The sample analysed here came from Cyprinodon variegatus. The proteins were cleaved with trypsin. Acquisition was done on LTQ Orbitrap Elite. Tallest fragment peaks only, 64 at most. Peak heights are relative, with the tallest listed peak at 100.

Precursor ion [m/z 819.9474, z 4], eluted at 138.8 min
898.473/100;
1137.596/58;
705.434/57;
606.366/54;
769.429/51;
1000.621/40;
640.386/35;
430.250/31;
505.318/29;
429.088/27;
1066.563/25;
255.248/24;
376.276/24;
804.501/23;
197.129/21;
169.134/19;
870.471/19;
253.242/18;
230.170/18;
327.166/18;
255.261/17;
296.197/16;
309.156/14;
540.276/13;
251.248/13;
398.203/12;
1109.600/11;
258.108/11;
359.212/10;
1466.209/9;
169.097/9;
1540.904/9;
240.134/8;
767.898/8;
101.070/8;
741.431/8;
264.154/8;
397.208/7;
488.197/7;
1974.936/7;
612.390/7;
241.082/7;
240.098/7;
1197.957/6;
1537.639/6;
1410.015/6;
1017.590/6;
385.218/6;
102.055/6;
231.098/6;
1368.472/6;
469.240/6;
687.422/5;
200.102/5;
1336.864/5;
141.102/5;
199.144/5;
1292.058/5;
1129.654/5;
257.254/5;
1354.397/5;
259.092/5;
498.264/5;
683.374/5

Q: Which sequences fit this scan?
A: [TMT6plex]-EAPLEEPAAPTQAAALTEQEPVVVTEK[TMT6plex]
Estimated confidence: very high, 99%

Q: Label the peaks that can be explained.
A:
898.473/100 b(6);
1137.596/58 b(9);
705.434/57 y(4);
606.366/54 y(3);
769.429/51 b(5);
1000.621/40 y(7);
640.386/35 b(4);
430.250/31 b(2);
505.318/29 y(2);
429.088/27 n/a;
1066.563/25 b(8);
255.248/24 n/a;
376.276/24 y(1);
804.501/23 y(5);
197.129/21 int(PV);
169.134/19 int(PV-28);
870.471/19 a(6);
253.242/18 n/a;
230.170/18 tag ion;
327.166/18 int(PTQ);
255.261/17 n/a;
296.197/16 int(PVV);
309.156/14 int(PTQ-18);
540.276/13 int(PTQAAA);
251.248/13 n/a;
398.203/12 int(APTQ);
1109.600/11 a(9);
258.108/11 int(EQ);
359.212/10 b(1);
1466.209/9 n/a;
169.097/9 int(AP);
1540.904/9 n/a;
240.134/8 int(PAA);
767.898/8 n/a;
101.070/8 Q immonium;
741.431/8 a(5);
264.154/8 n/a;
397.208/7 n/a;
488.197/7 int(TEQE);
1974.936/7 n/a;
612.390/7 a(4);
241.082/7 int(EE-18);
240.098/7 int(EQ-18);
1197.957/6 n/a;
1537.639/6 n/a;
1410.015/6 n/a;
1017.590/6 n/a;
385.218/6 n/a;
102.055/6 E immonium;
231.098/6 int(TE);
1368.472/6 n/a;
469.240/6 int(PTQAA);
687.422/5 y(4)-18;
200.102/5 int(QA);
1336.864/5 n/a;
141.102/5 int(AP-28);
199.144/5 int(VV);
1292.058/5 n/a;
1129.654/5 n/a;
257.254/5 n/a;
1354.397/5 n/a;
259.092/5 int(EE);
498.264/5 n/a;
683.374/5 n/a

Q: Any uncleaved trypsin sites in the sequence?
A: Missed cleavages: none.